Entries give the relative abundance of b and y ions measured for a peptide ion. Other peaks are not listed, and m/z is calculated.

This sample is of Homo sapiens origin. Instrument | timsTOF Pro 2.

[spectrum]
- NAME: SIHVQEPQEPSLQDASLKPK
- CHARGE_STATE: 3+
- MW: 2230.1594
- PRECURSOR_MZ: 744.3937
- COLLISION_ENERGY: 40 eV
mass/charge,Relative intensity,Ion
437.251,55,b4
500.295,69,y9++
565.309,41,b5
592.338,84,y11++
643.414,55,y6
694.352,100,b6
758.441,69,y7
886.499,68,y8
919.463,73,b8
1048.506,23,b9
1183.668,84,y11

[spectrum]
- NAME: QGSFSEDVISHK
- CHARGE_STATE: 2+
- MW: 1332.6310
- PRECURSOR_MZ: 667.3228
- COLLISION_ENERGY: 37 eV
mass/charge,Relative intensity,Ion
273.119,66,b3
371.204,34,y3
420.188,62,b4
484.288,47,y4
507.220,34,b5
698.383,53,y6
827.426,42,y7
850.358,8,b8
914.458,49,y8
1061.526,100,y9
1148.558,65,y10
1187.533,17,b11
1205.580,18,y11

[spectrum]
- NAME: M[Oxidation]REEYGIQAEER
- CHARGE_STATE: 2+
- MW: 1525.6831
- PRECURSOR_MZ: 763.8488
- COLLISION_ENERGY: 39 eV
mass/charge,Relative intensity,Ion
745.384,59,y6
802.405,14,y7
895.398,86,b7
965.469,100,y8
1094.494,61,b9
1223.536,100,b10
1223.554,68,y10

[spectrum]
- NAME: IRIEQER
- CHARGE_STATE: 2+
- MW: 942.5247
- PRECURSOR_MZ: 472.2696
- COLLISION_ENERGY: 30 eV
mass/charge,Relative intensity,Ion
432.220,100,y3
512.319,79,b4
561.263,13,y4
640.378,59,b5
674.347,99,y5
769.420,62,b6

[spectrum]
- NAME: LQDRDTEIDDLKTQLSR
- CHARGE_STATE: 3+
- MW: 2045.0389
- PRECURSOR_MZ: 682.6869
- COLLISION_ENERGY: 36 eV
mass/charge,Relative intensity,Ion
357.177,19,b3
375.235,38,y3
423.264,26,y7++
429.701,100,b7++
480.777,54,y8++
503.294,56,y4
538.291,91,y9++
543.757,33,b9++
594.833,53,y10++
601.270,54,b10++
604.341,78,y5
628.305,47,b5
657.812,53,b11++
659.354,8,y11++
732.436,96,y6
845.442,48,y14++
845.520,60,y7
858.395,63,b7
902.955,65,y15++
971.479,48,b8
1075.574,30,y9
1086.506,62,b9
1201.533,83,b10
1314.617,78,b11
1442.712,44,b12